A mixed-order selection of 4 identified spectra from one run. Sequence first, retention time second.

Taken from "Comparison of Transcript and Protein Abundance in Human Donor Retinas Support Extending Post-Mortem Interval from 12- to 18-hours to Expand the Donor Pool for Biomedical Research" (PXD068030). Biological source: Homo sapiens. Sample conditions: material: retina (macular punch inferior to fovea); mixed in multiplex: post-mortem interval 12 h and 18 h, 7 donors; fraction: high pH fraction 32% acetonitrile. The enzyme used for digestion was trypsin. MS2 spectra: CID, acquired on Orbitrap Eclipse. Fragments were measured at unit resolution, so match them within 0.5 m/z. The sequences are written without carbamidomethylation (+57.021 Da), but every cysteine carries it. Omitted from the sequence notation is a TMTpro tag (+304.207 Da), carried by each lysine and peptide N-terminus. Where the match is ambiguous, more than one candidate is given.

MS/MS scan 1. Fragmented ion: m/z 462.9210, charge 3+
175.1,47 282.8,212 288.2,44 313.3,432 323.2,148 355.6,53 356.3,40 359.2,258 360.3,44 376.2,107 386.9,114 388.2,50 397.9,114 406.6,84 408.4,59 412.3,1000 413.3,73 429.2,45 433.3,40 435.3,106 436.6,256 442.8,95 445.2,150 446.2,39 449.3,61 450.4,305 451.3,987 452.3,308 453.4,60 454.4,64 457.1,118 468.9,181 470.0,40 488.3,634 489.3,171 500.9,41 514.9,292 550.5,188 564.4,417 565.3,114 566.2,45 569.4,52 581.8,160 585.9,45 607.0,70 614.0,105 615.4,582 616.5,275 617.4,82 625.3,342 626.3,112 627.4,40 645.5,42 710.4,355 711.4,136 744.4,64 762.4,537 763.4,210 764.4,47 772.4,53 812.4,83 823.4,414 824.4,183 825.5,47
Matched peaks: [(175.1, "y1"), (288.2, "y2"), (313.3, "y5^2+"), (359.2, "y3"), (360.3, "y3 M+1"), (386.9, "y6^2+"), (450.4, "b4^2+"), (457.1, "precursor-H2O^3+"), (488.3, "y4"), (489.3, "y4 M+1"), (514.9, "b5^2+"), (550.5, "b6^2+"), (607.0, "b7^2+"), (615.4, "b2"), (616.5, "b2 M+1"), (625.3, "y5"), (626.3, "y5 M+1"), (744.4, "b3-H2O"), (762.4, "b3"), (763.4, "b3 M+1"), (772.4, "y6")]
Rank 1: FYFHEALR
P(correct): 99%
Recorded at 56.0 min

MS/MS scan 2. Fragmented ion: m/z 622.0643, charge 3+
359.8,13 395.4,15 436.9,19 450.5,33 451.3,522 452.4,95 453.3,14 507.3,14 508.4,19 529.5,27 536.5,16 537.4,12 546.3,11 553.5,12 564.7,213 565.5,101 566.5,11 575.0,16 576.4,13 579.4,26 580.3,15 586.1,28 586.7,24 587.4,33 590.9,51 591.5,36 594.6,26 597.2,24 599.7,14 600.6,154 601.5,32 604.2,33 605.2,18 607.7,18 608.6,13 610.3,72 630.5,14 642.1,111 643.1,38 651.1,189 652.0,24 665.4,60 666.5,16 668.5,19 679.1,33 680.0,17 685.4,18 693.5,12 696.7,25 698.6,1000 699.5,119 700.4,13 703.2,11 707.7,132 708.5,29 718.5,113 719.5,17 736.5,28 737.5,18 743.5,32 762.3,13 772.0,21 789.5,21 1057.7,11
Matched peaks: [(451.3, "y1"), (452.4, "y1 M+1"), (529.5, "b7^2+"), (564.7, "b8^2+ or y2"), (591.5, "b9-H2O^2+"), (600.6, "b9^2+"), (642.1, "b10-H2O^2+"), (651.1, "b10^2+"), (665.4, "y3"), (666.5, "y3 M+1"), (698.6, "b11-H2O^2+"), (707.7, "b11^2+"), (718.5, "y4-H2O"), (719.5, "y4-H2O M+1"), (736.5, "y4"), (743.5, "b4"), (789.5, "y5-H2O")]
Rank 1: LLVLEGQAATLK
P(correct): 99%
Recorded at 79.7 min

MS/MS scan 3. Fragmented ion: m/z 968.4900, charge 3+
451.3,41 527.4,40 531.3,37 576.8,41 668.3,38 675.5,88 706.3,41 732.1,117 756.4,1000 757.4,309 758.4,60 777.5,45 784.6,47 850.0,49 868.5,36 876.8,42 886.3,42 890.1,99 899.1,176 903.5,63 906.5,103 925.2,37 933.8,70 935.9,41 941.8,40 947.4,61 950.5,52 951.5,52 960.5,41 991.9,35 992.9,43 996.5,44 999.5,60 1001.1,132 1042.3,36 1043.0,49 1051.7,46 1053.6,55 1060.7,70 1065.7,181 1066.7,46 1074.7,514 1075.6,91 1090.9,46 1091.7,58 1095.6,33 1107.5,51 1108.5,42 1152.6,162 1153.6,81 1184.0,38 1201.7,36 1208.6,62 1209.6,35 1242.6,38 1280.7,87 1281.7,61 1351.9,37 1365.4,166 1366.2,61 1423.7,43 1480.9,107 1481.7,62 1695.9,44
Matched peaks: [(531.3, "y4"), (706.3, "b4"), (732.1, "b11-H2O^2+"), (756.4, "y6"), (757.4, "y6 M+1"), (777.5, "b5"), (784.6, "b12^2+"), (890.1, "b14-H2O^2+"), (899.1, "b14^2+"), (903.5, "y7"), (906.5, "b6"), (960.5, "y8"), (999.5, "y17^2+"), (1001.1, "b16^2+"), (1053.6, "b7"), (1065.7, "b17-H2O^2+"), (1074.7, "b17^2+"), (1107.5, "y9"), (1108.5, "y9 M+1"), (1152.6, "b8"), (1153.6, "b8 M+1"), (1208.6, "y10"), (1209.6, "y10 M+1"), (1280.7, "b9"), (1281.7, "b9 M+1"), (1365.4, "b22^2+"), (1423.7, "y12"), (1480.9, "b11"), (1481.7, "b11 M+1"), (1695.9, "b13")]
Rank 1: NSSLAEFVQSLSQTM(ox)GFPQDQIR
P(correct): 99%
Recorded at 96.2 min

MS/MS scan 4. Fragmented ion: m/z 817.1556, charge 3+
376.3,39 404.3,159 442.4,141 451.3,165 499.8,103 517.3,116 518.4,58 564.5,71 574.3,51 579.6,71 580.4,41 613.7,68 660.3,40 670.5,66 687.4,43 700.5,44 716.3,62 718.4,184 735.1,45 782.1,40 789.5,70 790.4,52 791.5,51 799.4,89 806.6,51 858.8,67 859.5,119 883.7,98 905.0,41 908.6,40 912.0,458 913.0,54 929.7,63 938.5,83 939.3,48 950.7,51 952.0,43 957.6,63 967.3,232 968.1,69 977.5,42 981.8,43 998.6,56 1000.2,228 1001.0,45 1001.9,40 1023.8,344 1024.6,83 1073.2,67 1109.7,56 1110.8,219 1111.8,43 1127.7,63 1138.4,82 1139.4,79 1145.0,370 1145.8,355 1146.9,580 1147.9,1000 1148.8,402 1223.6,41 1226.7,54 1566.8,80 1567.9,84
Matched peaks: [(376.3, "a1"), (404.3, "b1"), (442.4, "y2^2+"), (451.3, "y1"), (499.8, "y3^2+"), (517.3, "b2"), (564.5, "y4^2+"), (574.3, "b3"), (670.5, "y6^2+"), (735.1, "y7^2+"), (883.7, "y2"), (929.7, "y10-H2O^2+"), (938.5, "y10^2+"), (967.3, "y11^2+"), (998.6, "y3"), (1000.2, "b12^2+"), (1023.8, "y12^2+"), (1109.7, "y4-H2O"), (1110.8, "b7 or y4-NH3"), (1127.7, "y4"), (1223.6, "b8"), (1226.7, "y5"), (1566.8, "b11"), (1567.9, "b11 M+1")]
Rank 1: VIGPFYEIVEDKK
P(correct): 99%
Recorded at 82.8 min